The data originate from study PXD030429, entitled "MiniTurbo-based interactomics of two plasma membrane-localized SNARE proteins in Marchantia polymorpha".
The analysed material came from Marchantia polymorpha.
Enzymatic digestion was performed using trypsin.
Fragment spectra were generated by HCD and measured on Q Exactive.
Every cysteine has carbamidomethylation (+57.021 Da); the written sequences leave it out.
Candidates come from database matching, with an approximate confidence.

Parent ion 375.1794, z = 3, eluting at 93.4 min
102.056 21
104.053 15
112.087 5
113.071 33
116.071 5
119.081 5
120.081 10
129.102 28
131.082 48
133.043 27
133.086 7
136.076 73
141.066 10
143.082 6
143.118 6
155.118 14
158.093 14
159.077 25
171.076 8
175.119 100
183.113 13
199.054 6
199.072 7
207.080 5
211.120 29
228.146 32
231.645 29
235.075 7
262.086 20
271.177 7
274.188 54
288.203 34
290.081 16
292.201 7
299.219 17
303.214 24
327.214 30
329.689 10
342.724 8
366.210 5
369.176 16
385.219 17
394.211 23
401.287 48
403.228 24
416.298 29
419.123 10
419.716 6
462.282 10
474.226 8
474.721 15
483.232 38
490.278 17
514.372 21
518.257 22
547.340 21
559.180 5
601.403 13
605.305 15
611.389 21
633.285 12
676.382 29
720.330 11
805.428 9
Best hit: GTCEEMLKR (0.99)
Modified residues: only the fixed ones; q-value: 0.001; Protein: Ribulose bisphosphate carboxylase large chain (rbcL, P06292); Species: Marchantia polymorpha; Specificity: one end was not made by the enzyme
Peak annotations:
102.056 21 <imm E>
104.053 15 <imm M>
112.087 5 <imm R-NH3>
113.071 33 <none>
116.071 5 <none>
119.081 5 <none>
120.081 10 <none>
129.102 28 <none>
131.082 48 <a2>
133.043 27 <imm C(cam)>
133.086 7 <none>
136.076 73 <none>
141.066 10 <b2-H2O>
143.082 6 <none>
143.118 6 <none>
155.118 14 <none>
158.093 14 <y1-NH3>
159.077 25 <b2>
171.076 8 <none>
175.119 100 <y1>
183.113 13 <none>
199.054 6 <none>
199.072 7 <none>
207.080 5 <none>
211.120 29 <none>
228.146 32 <none>
231.645 29 <none>
235.075 7 <none>
262.086 20 <none>
271.177 7 <none>
274.188 54 <none>
288.203 34 <none>
290.081 16 <none>
292.201 7 <none>
299.219 17 <none>
303.214 24 <y2>
327.214 30 <none>
329.689 10 <y5-H2O²⁺>
342.724 8 <none>
366.210 5 <none>
369.176 16 <precursor-H2O³⁺>
385.219 17 <none>
394.211 23 <y6-H2O²⁺>
401.287 48 <none>
403.228 24 <none>
416.298 29 <y3>
419.123 10 <internal-CEE>
419.716 6 <none>
462.282 10 <none>
474.226 8 <y7-H2O²⁺>
474.721 15 <y7-NH3²⁺>
483.232 38 <y7²⁺>
490.278 17 <none>
514.372 21 <none>
518.257 22 <none>
547.340 21 <y4>
559.180 5 <b5-H2O>
601.403 13 <none>
605.305 15 <none>
611.389 21 <none>
633.285 12 <none>
676.382 29 <y5>
720.330 11 <none>
805.428 9 <y6>